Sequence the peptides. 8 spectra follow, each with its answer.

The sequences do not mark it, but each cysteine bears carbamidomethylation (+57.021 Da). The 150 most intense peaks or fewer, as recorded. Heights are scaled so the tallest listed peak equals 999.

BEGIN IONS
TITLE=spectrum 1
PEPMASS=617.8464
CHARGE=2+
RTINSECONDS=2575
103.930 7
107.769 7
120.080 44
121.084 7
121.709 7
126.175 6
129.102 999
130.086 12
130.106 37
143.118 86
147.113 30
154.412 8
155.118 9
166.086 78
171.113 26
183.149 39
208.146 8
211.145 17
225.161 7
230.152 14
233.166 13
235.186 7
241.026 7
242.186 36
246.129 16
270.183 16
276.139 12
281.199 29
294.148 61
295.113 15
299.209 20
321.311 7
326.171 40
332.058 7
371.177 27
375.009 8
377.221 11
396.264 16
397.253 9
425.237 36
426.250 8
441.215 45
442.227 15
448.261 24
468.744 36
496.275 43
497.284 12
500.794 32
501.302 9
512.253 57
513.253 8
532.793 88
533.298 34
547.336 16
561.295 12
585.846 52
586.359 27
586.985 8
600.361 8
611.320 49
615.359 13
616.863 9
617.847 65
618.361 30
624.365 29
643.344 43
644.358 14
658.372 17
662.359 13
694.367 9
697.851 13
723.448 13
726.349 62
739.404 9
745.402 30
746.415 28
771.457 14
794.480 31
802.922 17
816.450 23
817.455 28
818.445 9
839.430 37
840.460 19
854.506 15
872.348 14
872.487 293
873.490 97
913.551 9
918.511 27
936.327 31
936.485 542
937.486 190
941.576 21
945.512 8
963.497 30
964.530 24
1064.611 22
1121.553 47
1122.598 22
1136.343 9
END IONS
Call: GLKPLDVAFM[Oxidation]K
Certainty: confident, 99%
Monoisotopic mass: 1233.6791 Da
Share of listed intensity explained: 75%
Matched peaks:
- 147.113: y1
- 294.148: y2
- 441.215: y3
- 512.253: y4
- 611.320: y5
- 726.349: y6
- 839.430: y7
- 936.485: y8
- 468.744: y8^2
- 532.793: y9^2
- 171.113: b2
- 299.209: b3
- 396.264: b4
- 624.365: b6
- 723.448: b7
- 794.480: b8
- 129.102: y1-H2O
- 130.086: y1-NH3
- 230.152: y2-CH4SO
- 276.139: y2-H2O
- 872.487: y8-CH4SO
- 500.794: y9-CH4SO^2
- 281.199: b3-H2O
- 143.118: a2
- 585.846: parent-CH4SO^2
- 617.847: parent^2
- 326.171: internal PLD
- 425.237: internal PLDV
- 496.275: internal PLDVA
- 643.344: internal PLDVAF
- 120.080: imm(F)
- 121.084: imm(F) 13C
- 130.106: y1-H2O 13C
- 513.253: y4 13C
- 533.298: y9^2 13C
- 873.490: y8-CH4SO 13C
- 937.486: y8 13C

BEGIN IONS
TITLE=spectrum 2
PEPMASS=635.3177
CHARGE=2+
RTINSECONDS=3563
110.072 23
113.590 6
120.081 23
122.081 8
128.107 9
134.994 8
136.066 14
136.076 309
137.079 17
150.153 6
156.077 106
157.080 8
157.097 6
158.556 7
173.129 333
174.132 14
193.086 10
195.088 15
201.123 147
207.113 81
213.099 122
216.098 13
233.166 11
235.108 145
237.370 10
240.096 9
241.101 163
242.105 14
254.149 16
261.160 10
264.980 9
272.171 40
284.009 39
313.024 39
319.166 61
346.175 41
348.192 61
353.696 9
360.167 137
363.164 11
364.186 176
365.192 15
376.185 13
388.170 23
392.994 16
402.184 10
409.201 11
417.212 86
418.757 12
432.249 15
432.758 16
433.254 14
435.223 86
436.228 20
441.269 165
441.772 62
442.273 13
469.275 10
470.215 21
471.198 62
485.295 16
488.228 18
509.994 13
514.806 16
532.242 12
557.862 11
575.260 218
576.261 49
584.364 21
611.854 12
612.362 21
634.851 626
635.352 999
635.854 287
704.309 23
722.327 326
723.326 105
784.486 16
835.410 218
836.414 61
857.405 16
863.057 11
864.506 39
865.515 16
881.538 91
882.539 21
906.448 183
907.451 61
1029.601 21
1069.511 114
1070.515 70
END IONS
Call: SLYALFSQFGH
Certainty: confident, 99%
Monoisotopic mass: 1268.6190 Da
Share of listed intensity explained: 53%
Matched peaks:
- 156.077: y1
- 213.099: y2
- 360.167: y3
- 488.228: y4
- 575.260: y5
- 722.327: y6
- 835.410: y7
- 906.448: y8
- 1069.511: y9
- 201.123: b2
- 364.186: b3
- 435.223: b4
- 195.088: y2-H2O
- 470.215: y4-H2O
- 471.198: y4-NH3
- 704.309: y6-H2O
- 409.201: y7-H2O^2
- 346.175: b3-H2O
- 417.212: b4-H2O
- 173.129: a2
- 207.113: internal YA-CO
- 216.098: internal SQ
- 233.166: internal LF-CO
- 235.108: internal YA
- 261.160: internal LF
- 348.192: internal LYA
- 110.072: imm(H)
- 120.081: imm(F)
- 136.076: imm(Y)
- 137.079: imm(Y) 13C
- 157.080: y1 13C
- 174.132: a2 13C
- 365.192: b3 13C
- 436.228: b4 13C
- 576.261: y5 13C
- 723.326: y6 13C
- 836.414: y7 13C
- 907.451: y8 13C
- 1070.515: y9 13C

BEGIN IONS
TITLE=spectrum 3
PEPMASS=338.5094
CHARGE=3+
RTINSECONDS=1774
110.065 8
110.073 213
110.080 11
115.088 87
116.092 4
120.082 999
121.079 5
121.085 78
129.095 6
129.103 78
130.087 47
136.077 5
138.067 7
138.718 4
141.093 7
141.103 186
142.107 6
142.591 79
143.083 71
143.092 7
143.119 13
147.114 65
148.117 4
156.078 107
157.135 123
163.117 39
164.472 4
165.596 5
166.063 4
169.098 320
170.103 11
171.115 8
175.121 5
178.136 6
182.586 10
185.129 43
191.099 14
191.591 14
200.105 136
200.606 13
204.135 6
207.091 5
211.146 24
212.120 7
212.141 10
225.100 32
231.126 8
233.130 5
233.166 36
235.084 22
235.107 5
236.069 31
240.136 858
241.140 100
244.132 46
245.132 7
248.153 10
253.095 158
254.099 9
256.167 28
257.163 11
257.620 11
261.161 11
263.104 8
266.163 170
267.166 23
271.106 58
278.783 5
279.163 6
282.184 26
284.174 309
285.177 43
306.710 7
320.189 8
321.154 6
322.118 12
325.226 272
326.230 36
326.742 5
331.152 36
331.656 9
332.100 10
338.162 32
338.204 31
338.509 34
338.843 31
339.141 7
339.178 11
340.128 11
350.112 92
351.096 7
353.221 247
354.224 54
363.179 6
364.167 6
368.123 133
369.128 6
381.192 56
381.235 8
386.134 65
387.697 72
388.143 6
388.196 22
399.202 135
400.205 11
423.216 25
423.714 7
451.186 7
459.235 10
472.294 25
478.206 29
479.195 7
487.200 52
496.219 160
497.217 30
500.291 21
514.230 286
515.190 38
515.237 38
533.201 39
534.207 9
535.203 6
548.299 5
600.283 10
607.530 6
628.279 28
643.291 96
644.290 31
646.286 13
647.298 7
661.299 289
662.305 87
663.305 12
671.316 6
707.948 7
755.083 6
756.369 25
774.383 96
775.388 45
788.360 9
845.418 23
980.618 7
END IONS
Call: PAALFDDHK
Certainty: confident, 99%
Monoisotopic mass: 1012.4978 Da
Share of listed intensity explained: 86%
Matched peaks:
- 147.114: y1
- 284.174: y2
- 142.591: y2^2
- 399.202: y3
- 200.105: y3^2
- 514.230: y4
- 257.620: y4^2
- 661.299: y5
- 331.152: y5^2
- 774.383: y6
- 387.697: y6^2
- 845.418: y7
- 423.216: y7^2
- 169.098: b2
- 240.136: b3
- 353.221: b4
- 500.291: b5
- 129.103: y1-H2O
- 130.087: y1-NH3
- 266.163: y2-H2O
- 381.192: y3-H2O
- 191.099: y3-H2O^2
- 191.591: y3-NH3^2
- 496.219: y4-H2O
- 643.291: y5-H2O
- 756.369: y6-H2O
- 141.103: a2
- 212.141: a3
- 325.226: a4
- 472.294: a5
- 338.509: parent^3
- 115.088: internal AA-CO
- 143.083: internal AA
- 157.135: internal AL-CO
- 185.129: internal AL
- 225.100: internal DH-CO
- 233.166: internal LF-CO
- 235.107: internal FD-CO
- 253.095: internal DH
- 256.167: internal AAL
- 261.161: internal LF
- 263.104: internal FD
- 368.123: internal DDH
- 515.190: internal FDDH
- 110.073: imm(H)
- 120.082: imm(F)
- 116.092: internal AA-CO 13C
- 121.085: imm(F) 13C
- 142.107: a2 13C
- 143.092: y2^2 13C
- 148.117: y1 13C
- 170.103: b2 13C
- 200.606: y3^2 13C
- 241.140: b3 13C
- 254.099: internal DH 13C
- 267.166: y2-H2O 13C
- 285.177: y2 13C
- 326.230: a4 13C
- 331.656: y5^2 13C
- 338.843: parent^3 13C
- 339.178: parent^3 13C2
- 354.224: b4 13C
- 369.128: internal DDH 13C
- 388.196: y6^2 13C
- 400.205: y3 13C
- 423.714: y7^2 13C
- 515.237: y4 13C
- 644.290: y5-H2O 13C
- 662.305: y5 13C
- 663.305: y5 13C2
- 775.388: y6 13C

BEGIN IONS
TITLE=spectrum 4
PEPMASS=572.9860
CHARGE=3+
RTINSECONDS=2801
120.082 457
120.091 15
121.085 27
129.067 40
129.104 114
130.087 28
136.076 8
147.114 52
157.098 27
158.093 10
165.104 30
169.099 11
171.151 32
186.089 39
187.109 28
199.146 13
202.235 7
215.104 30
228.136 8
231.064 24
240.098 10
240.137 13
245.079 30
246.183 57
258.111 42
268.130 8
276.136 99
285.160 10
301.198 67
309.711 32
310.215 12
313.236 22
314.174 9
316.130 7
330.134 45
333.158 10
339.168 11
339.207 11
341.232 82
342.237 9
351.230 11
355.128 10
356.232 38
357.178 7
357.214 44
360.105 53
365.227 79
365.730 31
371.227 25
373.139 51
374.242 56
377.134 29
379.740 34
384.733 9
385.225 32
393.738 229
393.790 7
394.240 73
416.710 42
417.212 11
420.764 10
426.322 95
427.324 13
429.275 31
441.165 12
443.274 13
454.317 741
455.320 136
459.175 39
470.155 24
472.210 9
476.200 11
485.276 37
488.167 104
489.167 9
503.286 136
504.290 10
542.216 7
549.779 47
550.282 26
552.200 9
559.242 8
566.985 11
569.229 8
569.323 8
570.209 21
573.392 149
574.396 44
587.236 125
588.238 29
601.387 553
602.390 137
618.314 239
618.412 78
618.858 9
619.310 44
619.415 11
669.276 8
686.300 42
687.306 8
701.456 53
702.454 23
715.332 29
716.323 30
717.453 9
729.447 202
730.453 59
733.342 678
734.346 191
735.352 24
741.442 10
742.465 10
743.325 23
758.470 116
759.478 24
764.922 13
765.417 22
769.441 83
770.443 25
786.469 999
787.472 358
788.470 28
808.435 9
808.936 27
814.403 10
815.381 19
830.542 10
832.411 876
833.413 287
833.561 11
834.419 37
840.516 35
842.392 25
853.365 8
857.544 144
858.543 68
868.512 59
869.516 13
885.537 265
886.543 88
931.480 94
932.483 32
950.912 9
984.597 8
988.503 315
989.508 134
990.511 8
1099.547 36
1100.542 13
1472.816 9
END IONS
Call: RALLFQGVVDDEQVK
Certainty: confident, 99%
Monoisotopic mass: 1715.9206 Da
Share of listed intensity explained: 90%
Matched peaks:
- 147.114: y1
- 246.183: y2
- 374.242: y3
- 503.286: y4
- 618.314: y5
- 733.342: y6
- 832.411: y7
- 416.710: y7^2
- 931.480: y8
- 988.503: y9
- 341.232: b3
- 454.317: b4
- 601.387: b5
- 301.198: b5^2
- 729.447: b6
- 365.227: b6^2
- 786.469: b7
- 393.738: b7^2
- 885.537: b8
- 443.274: b8^2
- 129.104: y1-H2O
- 130.087: y1-NH3
- 356.232: y3-H2O
- 357.214: y3-NH3
- 485.276: y4-H2O
- 715.332: y6-H2O
- 814.403: y7-H2O
- 815.381: y7-NH3
- 549.779: y10-H2O^2
- 769.441: b7-NH3
- 384.733: b7-H2O^2
- 385.225: b7-NH3^2
- 868.512: b8-NH3
- 313.236: a3
- 426.322: a4
- 573.392: a5
- 701.456: a6
- 758.470: a7
- 857.544: a8
- 566.985: parent-H2O^3
- 157.098: internal GV
- 158.093: internal QG-CO
- 171.151: internal VV-CO
- 186.089: internal QG
- 187.109: internal VD-CO
- 199.146: internal VV
- 215.104: internal VD
- 228.136: internal QV
- 231.064: internal DD
- 240.098: internal EQ-H2O
- 245.079: internal DE
- 258.111: internal EQ
- 276.136: internal FQ
- 285.160: internal QGV
- 314.174: internal VVD
- 330.134: internal VDD
- 333.158: internal FQG
- 339.168: internal EQV-H2O
- 355.128: internal DEQ-H2O
- 357.178: internal EQV
- 360.105: internal DDE
- 373.139: internal DEQ
- 459.175: internal VDDE
- 472.210: internal DEQV
- 488.167: internal DDEQ
- 120.082: imm(F)
- 121.085: imm(F) 13C
- 342.237: b3 13C
- 365.730: b6^2 13C
- 394.240: b7^2 13C
- 417.212: y7^2 13C
- 427.324: a4 13C
- 455.320: b4 13C
- 489.167: internal DDEQ 13C
- 504.290: y4 13C
- 550.282: y10-H2O^2 13C
- 574.396: a5 13C
- 602.390: b5 13C
- 702.454: a6 13C
- 730.453: b6 13C
- 734.346: y6 13C
- 735.352: y6 13C2
- 759.478: a7 13C
- 770.443: b7-NH3 13C
- 787.472: b7 13C
- 788.470: b7 13C2
- 833.413: y7 13C
- 834.419: y7 13C2
- 858.543: a8 13C
- 869.516: b8-NH3 13C
- 886.543: b8 13C
- 932.483: y8 13C
- 989.508: y9 13C
- 990.511: y9 13C2

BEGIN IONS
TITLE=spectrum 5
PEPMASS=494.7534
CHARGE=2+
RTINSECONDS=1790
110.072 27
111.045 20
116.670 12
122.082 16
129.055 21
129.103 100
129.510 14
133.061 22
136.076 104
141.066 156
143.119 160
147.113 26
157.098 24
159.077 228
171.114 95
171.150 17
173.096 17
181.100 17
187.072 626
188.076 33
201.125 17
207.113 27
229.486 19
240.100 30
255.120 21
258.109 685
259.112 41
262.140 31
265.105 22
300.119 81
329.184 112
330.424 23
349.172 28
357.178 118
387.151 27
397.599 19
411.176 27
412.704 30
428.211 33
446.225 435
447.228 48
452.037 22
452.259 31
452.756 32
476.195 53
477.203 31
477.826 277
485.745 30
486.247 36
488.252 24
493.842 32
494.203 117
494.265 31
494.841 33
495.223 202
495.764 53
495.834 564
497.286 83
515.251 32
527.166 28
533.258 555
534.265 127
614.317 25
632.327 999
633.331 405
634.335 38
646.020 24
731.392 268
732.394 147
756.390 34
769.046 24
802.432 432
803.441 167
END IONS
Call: GEAVVSPSDK
Certainty: confident, 99%
Monoisotopic mass: 987.4873 Da
Share of listed intensity explained: 72%
Matched peaks:
- 147.113: y1
- 262.140: y2
- 349.172: y3
- 446.225: y4
- 533.258: y5
- 632.327: y6
- 731.392: y7
- 802.432: y8
- 187.072: b2
- 258.109: b3
- 357.178: b4
- 129.103: y1-H2O
- 428.211: y4-H2O
- 515.251: y5-H2O
- 614.317: y6-H2O
- 240.100: b3-H2O
- 159.077: a2
- 329.184: a4
- 485.745: parent-H2O^2
- 143.119: internal AV-CO
- 171.114: internal AV
- 300.119: internal PSD
- 387.151: internal SPSD
- 188.076: b2 13C
- 259.112: b3 13C
- 447.228: y4 13C
- 486.247: parent-H2O^2 13C
- 534.265: y5 13C
- 633.331: y6 13C
- 634.335: y6 13C2
- 732.394: y7 13C
- 803.441: y8 13C

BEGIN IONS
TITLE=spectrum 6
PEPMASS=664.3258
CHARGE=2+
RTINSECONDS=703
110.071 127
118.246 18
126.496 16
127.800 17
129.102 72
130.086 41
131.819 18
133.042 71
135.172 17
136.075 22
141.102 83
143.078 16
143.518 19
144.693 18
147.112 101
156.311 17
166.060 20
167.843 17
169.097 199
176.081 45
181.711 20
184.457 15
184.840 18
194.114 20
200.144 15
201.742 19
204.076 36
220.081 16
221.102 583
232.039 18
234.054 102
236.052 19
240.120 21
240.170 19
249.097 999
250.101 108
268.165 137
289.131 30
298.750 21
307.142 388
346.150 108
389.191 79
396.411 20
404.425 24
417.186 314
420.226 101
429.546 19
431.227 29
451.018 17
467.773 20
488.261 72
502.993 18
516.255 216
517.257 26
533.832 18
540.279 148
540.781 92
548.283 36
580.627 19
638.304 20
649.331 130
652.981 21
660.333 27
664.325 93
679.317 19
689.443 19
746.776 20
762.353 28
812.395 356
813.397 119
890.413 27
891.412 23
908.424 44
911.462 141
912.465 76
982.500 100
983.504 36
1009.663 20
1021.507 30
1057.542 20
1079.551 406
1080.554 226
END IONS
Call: [Gln->pyro-Glu]-QHPAVYTQICK
Certainty: confident, 99%
Monoisotopic mass: 1326.6391 Da
Share of listed intensity explained: 87%
Matched peaks:
- 147.112: y1
- 307.142: y2
- 420.226: y3
- 548.283: y4
- 649.331: y5
- 812.395: y6
- 911.462: y7
- 982.500: y8
- 1079.551: y9
- 540.279: y9^2
- 249.097: b2
- 346.150: b3
- 417.186: b4
- 516.255: b5
- 679.317: b6
- 908.424: b8
- 1021.507: b9
- 129.102: y1-H2O
- 130.086: y1-NH3
- 289.131: y2-H2O
- 762.353: b7-H2O
- 890.413: b8-H2O
- 221.102: a2
- 389.191: a4
- 488.261: a5
- 664.325: parent^2
- 141.102: internal PA-CO
- 169.097: internal PA
- 268.165: internal PAV
- 431.227: internal PAVY
- 660.333: internal PAVYTQ
- 110.071: imm(H)
- 133.042: imm(C(cam))
- 136.075: imm(Y)
- 250.101: b2 13C
- 517.257: b5 13C
- 540.781: y9^2 13C
- 813.397: y6 13C
- 891.412: b8-H2O 13C
- 912.465: y7 13C
- 983.504: y8 13C
- 1080.554: y9 13C

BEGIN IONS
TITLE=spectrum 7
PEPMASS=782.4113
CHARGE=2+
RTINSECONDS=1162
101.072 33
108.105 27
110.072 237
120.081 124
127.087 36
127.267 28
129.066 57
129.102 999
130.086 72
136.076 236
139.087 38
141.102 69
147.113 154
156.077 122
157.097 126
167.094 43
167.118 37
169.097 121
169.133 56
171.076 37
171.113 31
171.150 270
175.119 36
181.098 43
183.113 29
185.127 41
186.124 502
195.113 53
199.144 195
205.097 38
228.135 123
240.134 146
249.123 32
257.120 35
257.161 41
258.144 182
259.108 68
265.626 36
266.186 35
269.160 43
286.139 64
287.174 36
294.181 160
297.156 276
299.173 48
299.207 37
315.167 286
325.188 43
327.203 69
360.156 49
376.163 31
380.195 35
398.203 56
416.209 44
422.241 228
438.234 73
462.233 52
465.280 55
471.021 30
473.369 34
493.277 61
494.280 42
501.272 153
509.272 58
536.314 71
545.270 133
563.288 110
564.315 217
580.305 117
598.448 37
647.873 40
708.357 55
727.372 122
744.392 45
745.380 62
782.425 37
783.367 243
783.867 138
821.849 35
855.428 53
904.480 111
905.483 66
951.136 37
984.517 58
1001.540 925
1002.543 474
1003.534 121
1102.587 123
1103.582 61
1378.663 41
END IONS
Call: GKEFTPPVQAAYQK
Certainty: confident, 99%
Monoisotopic mass: 1562.8093 Da
Share of listed intensity explained: 66%
Matched peaks:
- 147.113: y1
- 438.234: y3
- 509.272: y4
- 580.305: y5
- 708.357: y6
- 904.480: y8
- 1001.540: y9
- 501.272: y9^2
- 1102.587: y10
- 186.124: b2
- 315.167: b3
- 462.233: b4
- 563.288: b5
- 984.517: b9
- 129.102: y1-H2O
- 130.086: y1-NH3
- 257.161: y2-H2O
- 258.144: y2-NH3
- 745.380: y13-NH3^2
- 169.097: b2-NH3
- 297.156: b3-H2O
- 545.270: b5-H2O
- 287.174: a3
- 167.118: internal PP-CO
- 195.113: internal PP
- 228.135: internal VQ
- 249.123: internal FT
- 294.181: internal PPV
- 299.173: internal VQA
- 325.188: internal PVQ
- 422.241: internal PPVQ
- 493.277: internal PPVQA
- 564.315: internal PPVQAA
- 101.072: imm(Q)
- 120.081: imm(F)
- 136.076: imm(Y)
- 494.280: internal PPVQA 13C
- 905.483: y8 13C
- 1002.543: y9 13C
- 1103.582: y10 13C

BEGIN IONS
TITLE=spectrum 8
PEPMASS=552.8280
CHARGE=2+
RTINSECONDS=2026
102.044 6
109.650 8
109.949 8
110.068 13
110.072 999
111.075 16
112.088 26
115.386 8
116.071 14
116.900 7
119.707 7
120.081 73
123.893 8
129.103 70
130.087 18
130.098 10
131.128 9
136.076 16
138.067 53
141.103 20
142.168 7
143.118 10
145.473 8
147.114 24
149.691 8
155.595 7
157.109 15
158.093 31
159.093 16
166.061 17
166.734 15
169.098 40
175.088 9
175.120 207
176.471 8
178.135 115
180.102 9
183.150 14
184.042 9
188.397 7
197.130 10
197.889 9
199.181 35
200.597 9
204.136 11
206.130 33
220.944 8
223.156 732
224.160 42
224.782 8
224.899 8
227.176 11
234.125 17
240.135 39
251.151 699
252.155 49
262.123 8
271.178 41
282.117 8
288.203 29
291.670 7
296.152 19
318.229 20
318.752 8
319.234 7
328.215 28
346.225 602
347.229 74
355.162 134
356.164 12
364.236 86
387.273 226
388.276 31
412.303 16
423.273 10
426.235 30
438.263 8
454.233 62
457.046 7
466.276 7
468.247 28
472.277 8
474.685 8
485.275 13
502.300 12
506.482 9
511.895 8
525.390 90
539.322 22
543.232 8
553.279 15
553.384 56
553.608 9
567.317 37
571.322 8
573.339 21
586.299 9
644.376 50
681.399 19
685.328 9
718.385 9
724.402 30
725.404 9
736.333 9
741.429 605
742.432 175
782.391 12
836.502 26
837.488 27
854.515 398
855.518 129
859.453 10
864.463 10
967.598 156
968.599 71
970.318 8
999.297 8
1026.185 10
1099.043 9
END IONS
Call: HLLPAADVLR
Certainty: confident, 99%
Monoisotopic mass: 1103.6451 Da
Share of listed intensity explained: 82%
Matched peaks:
- 175.120: y1
- 288.203: y2
- 387.273: y3
- 502.300: y4
- 573.339: y5
- 644.376: y6
- 741.429: y7
- 854.515: y8
- 967.598: y9
- 251.151: b2
- 364.236: b3
- 718.385: b7
- 157.109: y1-H2O
- 158.093: y1-NH3
- 271.178: y2-NH3
- 485.275: y4-NH3
- 724.402: y7-NH3
- 836.502: y8-H2O
- 837.488: y8-NH3
- 346.225: b3-H2O
- 223.156: a2
- 141.103: internal PA-CO
- 169.098: internal PA
- 199.181: internal LL-CO
- 227.176: internal LL
- 240.135: internal PAA
- 355.162: internal PAAD
- 454.233: internal PAADV
- 567.317: internal PAADVL
- 110.072: imm(H)
- 112.088: imm(R-NH3)
- 111.075: imm(H) 13C
- 224.160: a2 13C
- 252.155: b2 13C
- 347.229: b3-H2O 13C
- 356.164: internal PAAD 13C
- 388.276: y3 13C
- 725.404: y7-NH3 13C
- 742.432: y7 13C
- 855.518: y8 13C
- 968.599: y9 13C

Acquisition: Organism: Homo sapiens. Fragmentation was carried out by HCD.